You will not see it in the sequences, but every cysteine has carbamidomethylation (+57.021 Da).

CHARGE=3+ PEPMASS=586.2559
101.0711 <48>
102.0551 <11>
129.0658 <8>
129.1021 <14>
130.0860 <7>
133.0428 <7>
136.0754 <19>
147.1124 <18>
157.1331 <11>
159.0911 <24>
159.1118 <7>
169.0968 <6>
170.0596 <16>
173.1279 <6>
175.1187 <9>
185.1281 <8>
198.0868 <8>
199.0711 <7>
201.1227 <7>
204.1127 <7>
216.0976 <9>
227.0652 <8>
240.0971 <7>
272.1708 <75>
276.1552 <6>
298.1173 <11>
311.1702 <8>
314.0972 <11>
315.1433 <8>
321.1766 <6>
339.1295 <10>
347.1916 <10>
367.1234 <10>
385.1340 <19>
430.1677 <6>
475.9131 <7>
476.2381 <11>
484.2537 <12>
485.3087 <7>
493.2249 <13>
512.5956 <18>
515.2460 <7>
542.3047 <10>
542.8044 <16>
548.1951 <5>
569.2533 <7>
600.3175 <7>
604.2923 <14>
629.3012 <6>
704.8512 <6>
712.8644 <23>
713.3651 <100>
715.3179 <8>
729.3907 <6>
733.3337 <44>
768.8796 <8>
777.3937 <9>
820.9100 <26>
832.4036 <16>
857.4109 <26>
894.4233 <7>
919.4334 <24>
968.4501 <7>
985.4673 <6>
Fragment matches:
mz,ion
101.0711,Q immonium
102.0551,a(1)
129.1021,y(1)-H2O
130.0860,y(1)-NH3
136.0754,Y immonium
147.1124,y(1)
227.0652,b(2)-H2O
276.1552,y(2)
314.0972,b(3)-H2O
347.1916,y(3)
385.1340,b(4)-H2O
476.2381,y(4)
515.2460,y(9)-H2O++
548.1951,b(5)-H2O
604.2923,y(5)
715.3179,y(6)-H2O
733.3337,y(6)
832.4036,y(7)
919.4334,y(8)
Candidates, best first: {"EDSAYGSQSVEQEAEK": "99%"}
Mods: none
Chemical formula: C71H109N19O33
Calculated mass: 1755.7435 Da
Mass error: +1.3 ppm
Explained intensity: 33%
Source protein: Nuclear factor NF-kappa-B p100 subunit (NFKB2, Q00653)
Location: 864-879

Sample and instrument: Sampled organism(s): Homo sapiens. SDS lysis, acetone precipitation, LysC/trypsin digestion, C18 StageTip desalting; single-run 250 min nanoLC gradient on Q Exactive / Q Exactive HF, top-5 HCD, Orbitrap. enzyme=trypsin. The experiment used HCD for fragmentation.